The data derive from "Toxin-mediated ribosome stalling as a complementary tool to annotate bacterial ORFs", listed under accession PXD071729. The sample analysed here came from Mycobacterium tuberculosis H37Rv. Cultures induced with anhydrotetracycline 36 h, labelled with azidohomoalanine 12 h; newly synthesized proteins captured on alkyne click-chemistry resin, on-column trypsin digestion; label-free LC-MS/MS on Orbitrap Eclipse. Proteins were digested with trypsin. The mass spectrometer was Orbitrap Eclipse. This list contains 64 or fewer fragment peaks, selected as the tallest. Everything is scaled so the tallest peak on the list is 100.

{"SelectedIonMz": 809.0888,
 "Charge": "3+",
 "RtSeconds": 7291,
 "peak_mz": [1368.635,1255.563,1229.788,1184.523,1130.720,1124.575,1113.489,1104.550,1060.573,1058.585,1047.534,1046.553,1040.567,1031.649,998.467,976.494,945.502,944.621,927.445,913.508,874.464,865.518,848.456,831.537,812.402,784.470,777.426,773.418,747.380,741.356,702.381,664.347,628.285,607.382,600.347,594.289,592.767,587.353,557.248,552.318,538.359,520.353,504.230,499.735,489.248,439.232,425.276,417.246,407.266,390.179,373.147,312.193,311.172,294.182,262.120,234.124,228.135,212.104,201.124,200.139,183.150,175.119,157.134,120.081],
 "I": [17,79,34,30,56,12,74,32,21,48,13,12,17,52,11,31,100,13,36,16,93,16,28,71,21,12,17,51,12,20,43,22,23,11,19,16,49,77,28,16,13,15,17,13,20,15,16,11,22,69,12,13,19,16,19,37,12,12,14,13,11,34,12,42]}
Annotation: 175.119 -> y1 +R; 664.347 -> y5; 777.426 -> y6 +I; 848.456 -> y7 +A; 1124.575 -> y9 +FE; 201.124 -> b2 +VT; 504.230 -> b5 +STD; 600.347 -> y5-CH4SO; 784.470 -> y7-CH4SO; 913.508 -> y8-CH4SO; 1060.573 -> y9-CH4SO; 1104.550 -> y20-NH3++; 120.081 -> immonium F
Possible identities: {"VTSTDVPGGVQLFFEAITIQM(+15.99)R": "strong, 90%"}
Mods: oxidation on M21
Calculated monoisotopic mass: 2424.2359 Da
Mass error: +3.6 ppm
Matched intensity: 16%
Bond coverage: 7 of 21
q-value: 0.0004
Protein: ATP synthase subunit a (atpB, P9WPV7)
Organism: Mycobacterium tuberculosis
Likely interfering peptide: VPNPGEFADADAALLATADGLLER, charge 3, m/z 809.41; its peaks: 311.172 -> b3; 417.246 -> y3; 587.353 -> y5; 594.289 -> b6; 702.381 -> y6; 741.356 -> b7; 773.418 -> y7; 874.464 -> y8; 945.502 -> y9; 1058.585 -> y10; 1113.489 -> b11; 1184.523 -> b12; 1255.563 -> b13; 1368.635 -> b14